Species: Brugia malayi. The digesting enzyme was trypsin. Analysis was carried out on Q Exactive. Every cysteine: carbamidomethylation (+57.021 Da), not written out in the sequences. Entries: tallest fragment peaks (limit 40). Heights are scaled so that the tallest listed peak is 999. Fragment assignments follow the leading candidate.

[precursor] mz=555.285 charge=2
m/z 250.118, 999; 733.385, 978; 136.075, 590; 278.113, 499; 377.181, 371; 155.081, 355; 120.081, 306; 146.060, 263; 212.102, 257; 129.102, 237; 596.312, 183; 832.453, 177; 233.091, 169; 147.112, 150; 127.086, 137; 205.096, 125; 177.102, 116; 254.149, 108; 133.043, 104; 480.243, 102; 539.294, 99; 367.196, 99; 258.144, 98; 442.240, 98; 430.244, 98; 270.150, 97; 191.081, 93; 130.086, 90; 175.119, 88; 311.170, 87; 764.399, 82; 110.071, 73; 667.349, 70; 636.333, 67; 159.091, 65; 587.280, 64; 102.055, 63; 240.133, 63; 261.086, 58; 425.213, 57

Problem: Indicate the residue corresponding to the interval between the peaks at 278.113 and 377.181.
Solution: The match is valine (V): gap 99.068, residue mass 99.068.

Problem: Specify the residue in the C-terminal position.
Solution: K = lysine.

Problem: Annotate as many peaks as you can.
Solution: {"y1+ +K": 147.112, "y4+ +GFE": 480.243, "y6+ +GV": 636.333, "y7+ +P": 733.385, "y7++": 367.196, "y8+ +V": 832.453, "b2+ +NY": 278.113, "b3+ +V": 377.181, "y1-H2O+": 129.102, "y1-NH3+": 130.086, "y2-H2O+": 258.144, "b2-NH3+": 261.086, "a2+": 250.118, "internal PG-CO": 127.086, "internal PG": 155.081, "internal GF-CO": 177.102, "internal GF": 205.096, "internal VPG": 254.149, "internal PGVG": 311.170, "internal PGVGFE": 587.280, "imm(E)": 102.055, "imm(F)": 120.081, "imm(Y)": 136.075}

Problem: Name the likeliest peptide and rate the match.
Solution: NYVPGVGFEK [99%]

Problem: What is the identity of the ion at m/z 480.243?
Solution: You are looking at y4+ at m/z 480.243, which corresponds to the last 4 residues (GFEK), charge 1+.

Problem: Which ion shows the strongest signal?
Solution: The signal at m/z 250.118 is annotated a2+: the first 2 residues (NY), charge 1+, minus CO.

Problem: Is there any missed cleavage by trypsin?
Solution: None were missed.

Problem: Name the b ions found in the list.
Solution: b2 and b3.